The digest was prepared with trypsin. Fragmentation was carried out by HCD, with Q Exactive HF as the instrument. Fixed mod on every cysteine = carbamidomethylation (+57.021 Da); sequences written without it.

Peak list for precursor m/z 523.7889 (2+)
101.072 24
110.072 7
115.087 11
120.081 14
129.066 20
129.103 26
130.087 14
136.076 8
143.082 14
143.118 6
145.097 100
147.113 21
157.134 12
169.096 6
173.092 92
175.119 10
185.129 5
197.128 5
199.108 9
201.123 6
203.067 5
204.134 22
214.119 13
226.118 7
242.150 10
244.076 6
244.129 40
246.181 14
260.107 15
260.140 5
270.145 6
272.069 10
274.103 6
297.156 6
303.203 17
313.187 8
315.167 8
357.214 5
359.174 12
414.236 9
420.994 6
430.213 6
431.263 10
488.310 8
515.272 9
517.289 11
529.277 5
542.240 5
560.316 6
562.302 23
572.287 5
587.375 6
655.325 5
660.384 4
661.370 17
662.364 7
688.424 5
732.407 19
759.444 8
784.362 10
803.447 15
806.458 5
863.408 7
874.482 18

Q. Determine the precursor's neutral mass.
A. A neutral mass of 1045.563 Da follows from (m/z − 1.00728) × 2.

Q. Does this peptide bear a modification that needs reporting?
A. No reportable modification.

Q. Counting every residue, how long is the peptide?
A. Residues: 11.

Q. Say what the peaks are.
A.
147.113 → y1
204.134 → y2
303.203 → y3
431.263 → y4
562.302 → y5
661.370 → y6
732.407 → y7
803.447 → y8
874.482 → y9
173.092 → b2
244.129 → b3
315.167 → b4
129.103 → y1-H2O
130.087 → y1-NH3
414.236 → y4-NH3
226.118 → b3-H2O
297.156 → b4-H2O
145.097 → a2
515.272 → prec-NH3²⁺
115.087 → internal AA-CO
143.082 → internal AA
214.119 → internal AAA
242.150 → internal AAV
260.107 → internal MQ
313.187 → internal AAAV
359.174 → internal VMQ
430.213 → internal AVMQ
101.072 → imm. Q

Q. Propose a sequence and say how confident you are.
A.
1. TAAAAVMQVGK | 99%

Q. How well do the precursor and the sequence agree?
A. Using the theoretical m/z of 523.7868, one obtains an error of +4.0 ppm.

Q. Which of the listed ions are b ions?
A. b2, b3 and b4.